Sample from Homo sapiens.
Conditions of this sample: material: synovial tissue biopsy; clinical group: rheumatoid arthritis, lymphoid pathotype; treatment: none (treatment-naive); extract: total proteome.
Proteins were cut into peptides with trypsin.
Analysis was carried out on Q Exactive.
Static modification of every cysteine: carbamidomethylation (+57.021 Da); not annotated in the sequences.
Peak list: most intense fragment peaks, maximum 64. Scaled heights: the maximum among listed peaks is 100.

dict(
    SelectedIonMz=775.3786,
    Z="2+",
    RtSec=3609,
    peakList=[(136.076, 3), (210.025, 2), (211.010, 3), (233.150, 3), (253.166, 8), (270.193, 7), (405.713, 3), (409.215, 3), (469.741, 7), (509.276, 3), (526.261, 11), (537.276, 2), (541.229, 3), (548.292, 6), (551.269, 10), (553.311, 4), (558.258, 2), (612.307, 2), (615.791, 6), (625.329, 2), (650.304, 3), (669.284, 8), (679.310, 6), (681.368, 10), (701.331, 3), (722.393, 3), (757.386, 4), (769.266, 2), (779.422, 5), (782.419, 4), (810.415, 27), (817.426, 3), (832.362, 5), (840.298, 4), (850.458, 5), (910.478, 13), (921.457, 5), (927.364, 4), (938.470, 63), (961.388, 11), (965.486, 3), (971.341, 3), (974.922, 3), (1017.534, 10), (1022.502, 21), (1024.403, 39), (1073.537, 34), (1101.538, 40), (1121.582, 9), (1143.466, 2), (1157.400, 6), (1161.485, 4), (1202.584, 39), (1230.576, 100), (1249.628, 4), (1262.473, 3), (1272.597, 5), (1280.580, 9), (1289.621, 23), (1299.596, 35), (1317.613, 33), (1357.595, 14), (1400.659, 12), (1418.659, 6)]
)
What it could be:
  IRPGEQEQYESTI (secure, 99%)
Formula: C66H104N18O25; Monoisotopic mass: 1548.7420 Da; Precursor error: +0.4 ppm; Share of listed intensity explained: 70%; Bond coverage: 9 of 12; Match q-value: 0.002; Protein: Protein 4.1 (EPB41, P11171); Protein positions: 451-463; Organism: Homo sapiens; Cleavage: one end was not made by the enzyme; Order taken from the database: I1-R2, P3-E5
Fragment annotation:
1230.576,b10
938.470,b8
1101.538,b9
1202.584,a10
1299.596,b11-H2O
1073.537,a9
1317.613,b11
810.415,b7
1289.621,a11
910.478,a8
1400.659,b12-H2O
551.269,b9 2+
681.368,b6
1280.580,y11
253.166,b2-NH3
669.284,internal PGEQEQ
270.193,b2
469.741,b8 2+
615.791,b10 2+
1418.659,b12
921.457,b8-NH3
553.311,b5
782.419,a7
233.150,y2
650.304,b11-H2O 2+
405.713,b7 2+
541.229,internal PGEQE
136.076,imm Y